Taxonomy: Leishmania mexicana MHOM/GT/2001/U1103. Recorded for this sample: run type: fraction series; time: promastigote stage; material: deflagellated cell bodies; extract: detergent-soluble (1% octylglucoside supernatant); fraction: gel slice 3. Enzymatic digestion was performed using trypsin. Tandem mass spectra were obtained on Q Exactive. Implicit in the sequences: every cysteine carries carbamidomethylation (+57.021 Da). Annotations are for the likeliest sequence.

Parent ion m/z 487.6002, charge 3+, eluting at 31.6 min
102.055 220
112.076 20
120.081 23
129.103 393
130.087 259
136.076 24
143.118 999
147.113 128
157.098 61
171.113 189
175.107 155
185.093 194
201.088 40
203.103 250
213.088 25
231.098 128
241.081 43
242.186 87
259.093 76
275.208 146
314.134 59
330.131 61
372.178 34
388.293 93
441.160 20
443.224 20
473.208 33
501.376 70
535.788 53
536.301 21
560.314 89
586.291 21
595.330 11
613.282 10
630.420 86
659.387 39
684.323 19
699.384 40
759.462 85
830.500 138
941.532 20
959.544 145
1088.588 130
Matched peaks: {"147.113": "y1 +K", "275.208": "y2 +K", "388.293": "y3 +L", "501.376": "y4 +L", "630.420": "y5 +E", "759.462": "y6 +E", "830.500": "y7 +A", "959.544": "y8 +E", "1088.588": "y9 +E", "171.113": "b2 +GL", "129.103": "y1-H2O", "130.087": "y1-NH3", "941.532": "y8-H2O", "535.788": "y9-H2O++", "613.282": "b6-H2O", "684.323": "b7-H2O", "143.118": "a2", "175.107": "internal-TT-CO", "185.093": "internal-TT-H2O", "201.088": "internal-EA", "203.103": "internal-TT", "213.088": "internal-TE-H2O", "231.098": "internal-TE", "241.081": "internal-EE-H2O", "242.186": "internal-LK", "259.093": "internal-EE", "330.131": "internal-EEA", "372.178": "internal-EEL", "102.055": "imm. E"}
Assignment: GLTTEEAEELLKK
Estimated probability: 0.99
Calculated mass: 1459.7770 Da; Precursor error: +1.2 ppm; Bonds covered: 10 of 12; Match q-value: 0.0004; Source protein: Plasma membrane ATPase (LMXM_18_1520, E9ART6); Location: 61-73; Measured neutral mass: 1459.779 Da; Order taken from the database: G1-L2